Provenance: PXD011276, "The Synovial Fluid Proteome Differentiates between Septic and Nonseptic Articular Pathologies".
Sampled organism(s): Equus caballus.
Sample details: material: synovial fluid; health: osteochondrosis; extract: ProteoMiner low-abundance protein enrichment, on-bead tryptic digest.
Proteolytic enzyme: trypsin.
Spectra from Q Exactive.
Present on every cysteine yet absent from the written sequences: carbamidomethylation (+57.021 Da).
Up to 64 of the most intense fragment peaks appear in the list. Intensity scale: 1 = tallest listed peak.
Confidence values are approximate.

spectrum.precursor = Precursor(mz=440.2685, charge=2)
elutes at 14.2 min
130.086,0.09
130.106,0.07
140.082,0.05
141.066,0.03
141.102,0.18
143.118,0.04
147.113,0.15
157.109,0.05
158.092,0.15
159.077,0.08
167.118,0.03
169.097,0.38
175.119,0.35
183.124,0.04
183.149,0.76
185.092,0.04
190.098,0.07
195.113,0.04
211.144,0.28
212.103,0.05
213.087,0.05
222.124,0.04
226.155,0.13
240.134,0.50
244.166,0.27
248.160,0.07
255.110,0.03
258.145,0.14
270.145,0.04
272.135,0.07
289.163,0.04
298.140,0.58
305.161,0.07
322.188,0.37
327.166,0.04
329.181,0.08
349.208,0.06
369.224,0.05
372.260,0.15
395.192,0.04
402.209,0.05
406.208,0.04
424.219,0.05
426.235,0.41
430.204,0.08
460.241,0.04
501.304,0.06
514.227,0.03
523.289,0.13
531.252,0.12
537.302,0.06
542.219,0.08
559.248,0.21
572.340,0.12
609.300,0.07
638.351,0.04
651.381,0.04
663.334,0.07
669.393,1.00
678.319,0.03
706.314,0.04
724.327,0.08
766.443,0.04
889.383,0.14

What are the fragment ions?
130.086 y1-NH3+
147.113 y1+
183.149 a2+
211.144 b2+
226.155 y2-H2O+
244.166 y2+
298.140 int. PAE
329.181 int. AEK
372.260 y3+
395.192 int. PPAE
426.235 int. PAEK
501.304 y4+
523.289 int. PPAEK
572.340 y5+
651.381 y6-H2O+
669.393 y6+
766.443 y7+

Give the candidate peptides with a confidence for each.
LPPAEKPK [99%]
Likely also present: RDSAEFR/2 at m/z 440.72, with y1+ 175.119, b2+ 272.135, y2+ 322.188, b4+ 430.204, b5+ 559.248, y5+ 609.300, b6+ 706.314, y6+ 724.327